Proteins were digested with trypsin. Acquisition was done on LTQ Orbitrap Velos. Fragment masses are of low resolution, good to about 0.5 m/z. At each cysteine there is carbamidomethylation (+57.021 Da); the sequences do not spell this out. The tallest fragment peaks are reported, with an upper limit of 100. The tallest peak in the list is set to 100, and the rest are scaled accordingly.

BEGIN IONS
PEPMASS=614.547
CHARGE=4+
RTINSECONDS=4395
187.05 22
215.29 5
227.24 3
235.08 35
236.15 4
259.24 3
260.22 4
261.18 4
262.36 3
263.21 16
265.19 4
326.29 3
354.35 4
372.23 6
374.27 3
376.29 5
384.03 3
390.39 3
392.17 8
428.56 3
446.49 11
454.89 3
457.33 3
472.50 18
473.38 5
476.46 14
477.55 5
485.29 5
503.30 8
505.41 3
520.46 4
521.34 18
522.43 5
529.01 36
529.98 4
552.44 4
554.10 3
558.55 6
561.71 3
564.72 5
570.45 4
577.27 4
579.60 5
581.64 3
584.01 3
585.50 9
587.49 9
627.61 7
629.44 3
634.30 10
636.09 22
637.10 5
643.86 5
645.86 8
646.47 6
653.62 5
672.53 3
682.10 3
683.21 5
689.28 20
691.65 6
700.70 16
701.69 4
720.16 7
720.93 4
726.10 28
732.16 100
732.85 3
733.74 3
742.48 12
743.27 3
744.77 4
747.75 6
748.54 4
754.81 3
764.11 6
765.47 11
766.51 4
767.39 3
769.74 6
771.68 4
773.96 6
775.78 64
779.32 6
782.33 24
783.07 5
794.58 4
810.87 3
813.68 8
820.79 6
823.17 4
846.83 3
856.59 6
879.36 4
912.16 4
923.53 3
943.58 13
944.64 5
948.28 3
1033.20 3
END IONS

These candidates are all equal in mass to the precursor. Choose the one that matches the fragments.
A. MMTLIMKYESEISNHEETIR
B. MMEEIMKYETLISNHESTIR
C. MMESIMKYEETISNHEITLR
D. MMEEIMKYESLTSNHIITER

B, that is, MMEEIMKYETLISNHESTIR. Number of matched b and y ions: 10 for A, 23 for B, 8 for C and 17 for D.

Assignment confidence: 0.99
Annotation: {"y18(3+)": 732.16, "y19(3+)": 775.78, "b8(2+) or y9(2+)": 529.01, "a2": 235.08, "y13(2+)": 782.33, "y11(2+)": 636.09, "y8(2+)": 472.50, "b4": 521.34, "y12(2+) or b11(2+)": 700.70, "b2": 263.21, "y4": 476.46, "y8": 943.58, "y6": 742.48, "b6": 765.47, "b5": 634.30, "y10(2+)": 585.50, "y5-18": 587.49, "y16(3+)": 645.86, "b3": 392.17, "y7": 856.59, "b4+i": 522.43, "y8+i": 944.64, "y4+i": 477.55, "b6+i": 766.51}